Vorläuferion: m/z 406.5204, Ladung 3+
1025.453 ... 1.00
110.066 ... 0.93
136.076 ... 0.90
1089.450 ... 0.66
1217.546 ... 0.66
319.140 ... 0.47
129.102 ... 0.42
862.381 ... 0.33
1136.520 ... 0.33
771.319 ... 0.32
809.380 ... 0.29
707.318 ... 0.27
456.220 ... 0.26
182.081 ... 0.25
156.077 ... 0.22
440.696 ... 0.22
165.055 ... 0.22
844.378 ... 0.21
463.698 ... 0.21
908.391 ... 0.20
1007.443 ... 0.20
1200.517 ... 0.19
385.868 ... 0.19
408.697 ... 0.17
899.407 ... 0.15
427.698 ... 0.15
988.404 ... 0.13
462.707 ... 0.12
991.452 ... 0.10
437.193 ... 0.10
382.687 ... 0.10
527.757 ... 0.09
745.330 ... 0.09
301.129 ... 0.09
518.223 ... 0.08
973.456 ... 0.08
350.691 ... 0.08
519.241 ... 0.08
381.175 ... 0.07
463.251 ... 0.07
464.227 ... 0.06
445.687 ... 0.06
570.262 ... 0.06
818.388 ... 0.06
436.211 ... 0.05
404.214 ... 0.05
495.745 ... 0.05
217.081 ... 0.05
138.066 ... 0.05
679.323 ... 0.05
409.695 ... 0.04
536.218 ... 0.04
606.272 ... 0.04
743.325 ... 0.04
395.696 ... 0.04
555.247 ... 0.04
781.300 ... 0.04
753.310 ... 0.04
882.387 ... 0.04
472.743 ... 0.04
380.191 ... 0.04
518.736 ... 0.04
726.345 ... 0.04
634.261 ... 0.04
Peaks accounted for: y1 = 182.081; y2 = 319.140; y5 = 726.345; y6(2+) = 437.193; y7 = 988.404; y8 = 1089.450; b7 = 899.407; b8(2+) = 518.736; y2-H2O = 301.129; y6-CH4SO = 809.380; y8-CH4SO = 1025.453; y8-H2O(2+) = 536.218; b6-NH3 = 745.330; b7-NH3 = 882.387; precursor = 1217.546; int M[Oxidation]NRH = 555.247; imm Y = 136.076
ID: KTDM[Oxidation]NRHHY
Confidence: 0.98
Mods: oxidation on M4
Theoretical neutral mass: 1216.5407 Da
Share of listed intensity explained: 42%
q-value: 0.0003
From protein: Calsyntenin-1 (CLSTN1, O94985)

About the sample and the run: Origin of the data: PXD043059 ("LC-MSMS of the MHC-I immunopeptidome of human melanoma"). The sample under study is from Homo sapiens. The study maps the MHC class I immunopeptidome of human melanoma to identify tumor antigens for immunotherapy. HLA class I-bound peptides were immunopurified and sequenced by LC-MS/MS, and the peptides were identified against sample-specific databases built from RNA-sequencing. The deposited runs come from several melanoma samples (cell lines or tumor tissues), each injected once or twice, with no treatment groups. Experimental condition: extract: MHC class I immunoprecipitated peptides. Keep in mind that nobody digested this sample with a protease before measuring it. The mass spectrometer used for acquisition was orbitrap.